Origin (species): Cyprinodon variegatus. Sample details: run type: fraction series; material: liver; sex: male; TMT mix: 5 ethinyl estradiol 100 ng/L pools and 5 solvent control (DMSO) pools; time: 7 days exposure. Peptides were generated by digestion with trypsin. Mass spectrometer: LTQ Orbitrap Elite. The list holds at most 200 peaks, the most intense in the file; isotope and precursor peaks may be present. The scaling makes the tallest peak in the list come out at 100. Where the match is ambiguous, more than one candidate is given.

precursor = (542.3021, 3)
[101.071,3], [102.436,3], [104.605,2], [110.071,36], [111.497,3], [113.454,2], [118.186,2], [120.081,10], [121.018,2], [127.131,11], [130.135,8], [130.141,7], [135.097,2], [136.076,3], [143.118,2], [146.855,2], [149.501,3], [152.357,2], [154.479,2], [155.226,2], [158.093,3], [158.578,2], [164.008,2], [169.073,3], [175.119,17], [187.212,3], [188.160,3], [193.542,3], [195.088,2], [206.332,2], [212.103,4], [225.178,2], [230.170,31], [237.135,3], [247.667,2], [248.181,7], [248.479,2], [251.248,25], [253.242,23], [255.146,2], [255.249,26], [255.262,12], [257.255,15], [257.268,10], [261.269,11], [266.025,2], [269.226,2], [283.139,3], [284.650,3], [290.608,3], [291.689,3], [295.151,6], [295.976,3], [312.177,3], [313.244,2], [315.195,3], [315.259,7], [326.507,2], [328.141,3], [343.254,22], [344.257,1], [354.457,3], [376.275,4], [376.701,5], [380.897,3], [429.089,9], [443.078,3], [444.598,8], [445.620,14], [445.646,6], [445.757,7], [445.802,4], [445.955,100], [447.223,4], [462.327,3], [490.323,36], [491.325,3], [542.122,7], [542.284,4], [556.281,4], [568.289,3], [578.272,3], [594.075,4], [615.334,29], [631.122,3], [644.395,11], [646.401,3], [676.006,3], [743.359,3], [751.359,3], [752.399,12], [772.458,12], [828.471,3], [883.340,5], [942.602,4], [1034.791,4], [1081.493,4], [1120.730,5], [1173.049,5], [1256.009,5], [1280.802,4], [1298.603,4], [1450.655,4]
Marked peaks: y1 at 175.12, y2 at 312.18, y5 at 615.33, y6 at 752.40, y6++ at 376.70, y10++ at 568.29, b1 at 343.25, b2 at 490.32, b4 at 644.40, b5 at 772.46, y1-NH3 at 158.09, y2-NH3 at 295.15, a1 at 315.26, a2 at 462.33, int(PGQ) at 283.14, int(PGQTHG) at 578.27, immonium Q at 101.07, immonium H at 110.07, immonium F at 120.08, tag ion at 230.17, reporter ion at 127.13, reporter ion at 130.14, reporter ion at 130.14, b1 isotope at 344.26, b2 isotope at 491.33
First choice: [TMT6plex]-IFPGQTHGFVHR - very high, 99%
Chemical formula: C73[13C]4H114N21[15N]O17 | Calculated mass: 1623.8837 Da | Mass error: +0.5 ppm | Intensity explained: 38% | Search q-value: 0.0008 | From protein: Carboxymethylenebutenolidase homolog (A0A3Q2DTG9) | Species: Cyprinodon variegatus | Measured neutral mass: 1623.884 Da